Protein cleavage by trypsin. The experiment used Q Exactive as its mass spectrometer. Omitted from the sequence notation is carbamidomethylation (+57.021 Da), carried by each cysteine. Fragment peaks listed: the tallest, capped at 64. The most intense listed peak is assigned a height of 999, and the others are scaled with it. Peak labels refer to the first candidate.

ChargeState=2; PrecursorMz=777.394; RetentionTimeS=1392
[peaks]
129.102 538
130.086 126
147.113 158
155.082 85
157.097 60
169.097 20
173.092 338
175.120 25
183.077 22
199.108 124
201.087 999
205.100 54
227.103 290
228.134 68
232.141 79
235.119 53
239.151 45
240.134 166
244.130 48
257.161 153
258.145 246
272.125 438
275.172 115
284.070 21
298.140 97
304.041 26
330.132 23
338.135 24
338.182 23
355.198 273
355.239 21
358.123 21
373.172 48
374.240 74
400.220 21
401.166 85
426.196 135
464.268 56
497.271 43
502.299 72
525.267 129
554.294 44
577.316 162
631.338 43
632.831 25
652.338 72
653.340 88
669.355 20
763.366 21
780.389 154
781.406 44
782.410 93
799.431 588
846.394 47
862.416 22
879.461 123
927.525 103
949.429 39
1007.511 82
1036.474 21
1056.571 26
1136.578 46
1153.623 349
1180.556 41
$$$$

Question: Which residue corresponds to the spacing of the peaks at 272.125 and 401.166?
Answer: A difference of 129.041 is observed; it matches glutamate (E), residue mass 129.043.

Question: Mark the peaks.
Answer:
y(1) +K 147.113
y(2) +Q 275.172
y(3) +V 374.240
y(4) +Q 502.299
y(5) +E 631.338
y(7) +PA 799.431
y(7)++ 400.220
y(8) +K 927.525
y(8)++ 464.268
y(9) +E 1056.571
y(10) +P 1153.623
y(10)++ 577.316
b(2) +AE 201.087
b(3) +A 272.125
b(4) +E 401.166
b(11) 1180.556
y(1)-H2O 129.102
y(1)-NH3 130.086
y(2)-H2O 257.161
y(2)-NH3 258.145
y(7)-NH3 782.410
y(11)-H2O++ 632.831
b(2)-H2O 183.077
a(2) 173.092
a(3) 244.130
a(4) 373.172
int(PA) 169.097
int(EP-CO) 199.108
int(EP) 227.103
int(QV) 228.134
int(AEP) 298.140
int(EAE) 330.132
int(PEK) 355.198
int(PAEQ) 426.196
int(PAEQV) 525.267

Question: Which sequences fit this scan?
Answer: AEAEPEKPAEQVQK
How sure: firm
Not ruled out: none close

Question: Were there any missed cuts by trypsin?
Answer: No site was missed.